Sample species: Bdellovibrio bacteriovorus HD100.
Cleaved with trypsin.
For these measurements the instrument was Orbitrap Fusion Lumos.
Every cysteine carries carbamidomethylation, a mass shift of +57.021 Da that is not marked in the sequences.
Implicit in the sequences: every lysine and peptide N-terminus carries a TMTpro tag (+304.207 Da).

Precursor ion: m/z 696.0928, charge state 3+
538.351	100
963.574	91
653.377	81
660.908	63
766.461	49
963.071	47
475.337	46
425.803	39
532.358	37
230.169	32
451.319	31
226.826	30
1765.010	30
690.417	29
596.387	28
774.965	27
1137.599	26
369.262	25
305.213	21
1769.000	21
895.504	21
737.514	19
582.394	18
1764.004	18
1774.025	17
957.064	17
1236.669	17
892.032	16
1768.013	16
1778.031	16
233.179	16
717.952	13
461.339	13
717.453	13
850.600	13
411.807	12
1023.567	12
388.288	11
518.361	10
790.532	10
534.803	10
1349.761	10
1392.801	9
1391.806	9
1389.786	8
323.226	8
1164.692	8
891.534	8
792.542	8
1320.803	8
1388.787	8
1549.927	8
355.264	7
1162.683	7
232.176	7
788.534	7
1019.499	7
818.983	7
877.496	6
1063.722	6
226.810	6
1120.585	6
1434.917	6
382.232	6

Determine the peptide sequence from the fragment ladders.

Precursor m/z 696.0928, charge 3+, neutral mass 2085.257 Da.

y ions: C-terminus first, starting mass water plus a proton (19.018):
y1 451.319: +432.301 = K(+304.21)
y2 538.351: +87.032 = S
y3 653.377: +115.026 = D
y4 766.461: +113.084 = L/I
y5 895.504: +129.043 = E
y6 1023.567: +128.063 = Q
y7 1137.599: +114.032 = N
y8 1236.669: +99.070 = V
y9 1349.761: +113.092 = L/I
Going from the last y ion to the whole peptide (MH+): 736.50 = K(+304.21) with the terminal +304.21

b ions in order from the N-terminus, measured from a proton (1.007):
b1 737.514: +736.507 = K(+304.21) with the terminal +304.21
b2 850.600: +113.086 = L/I
b(n) 1320.803: +470.203 = residues left unassigned

Match: KLVNQEIDSK, calculated mass 2085.262 Da. The ladders do not distinguish L from I.

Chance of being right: 0.99
Matched peaks:
* 451.319 = y1
* 538.351 = y2
* 653.377 = y3
* 766.461 = y4
* 895.504 = y5
* 1023.567 = y6
* 1137.599 = y7
* 1236.669 = y8
* 1349.761 = y9
* 737.514 = b1
* 369.262 = b1++
* 850.600 = b2
* 425.803 = b2++
* 475.337 = b3++
* 532.358 = b4++
* 596.387 = b5++
* 1320.803 = b6
* 660.908 = b6++
* 717.453 = b7++
* 774.965 = b8++
* 877.496 = y5-H2O
* 1120.585 = y7-NH3
* 690.417 = parent-NH3+++
* 305.213 = tag ion
* 717.952 = b7++ isotope